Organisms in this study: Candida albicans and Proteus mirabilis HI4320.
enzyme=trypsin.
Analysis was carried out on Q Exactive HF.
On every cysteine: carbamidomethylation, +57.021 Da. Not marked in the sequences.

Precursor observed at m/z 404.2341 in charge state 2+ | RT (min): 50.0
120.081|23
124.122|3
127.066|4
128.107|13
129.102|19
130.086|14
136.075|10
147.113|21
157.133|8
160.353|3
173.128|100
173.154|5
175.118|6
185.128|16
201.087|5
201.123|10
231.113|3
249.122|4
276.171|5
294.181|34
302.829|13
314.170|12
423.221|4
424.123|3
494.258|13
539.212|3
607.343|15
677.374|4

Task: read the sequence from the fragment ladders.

Precursor m/z 404.2341, charge 2+, neutral mass 806.454 Da.

Starting from water plus a proton (19.018), the y series reads from the C-terminus:
y1 147.113: +128.095 = K
y2 294.181: +147.068 = F
y3 423.221: +129.040 = E
y4 494.258: +71.037 = A
y5 607.343: +113.085 = L/I
From: last y ion; to: whole peptide (MH+); difference: 200.12 = a gap that could be L/I + S, or T + V

Partial sequence: [200.12 Da]LAEFK. Leu and Ile weigh the same, so both are written L.

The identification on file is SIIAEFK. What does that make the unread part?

SI weighs 200.116, for the gap of 200.12.
The peptide's calculated mass is 806.454 Da.

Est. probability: 0.90
Next best: SLLAEFK (prob. 0.10)
Fragment ions, taking the likeliest candidate:
173.128  a2
294.181  y2
120.081  imm(F)
147.113  y1
129.102  y1-H2O
185.128  int IA
607.343  y5
130.086  y1-NH3
494.258  y4
314.170  int IAE
201.123  b2
157.133  int IA-CO
201.087  int AE
276.171  y2-H2O
423.221  y3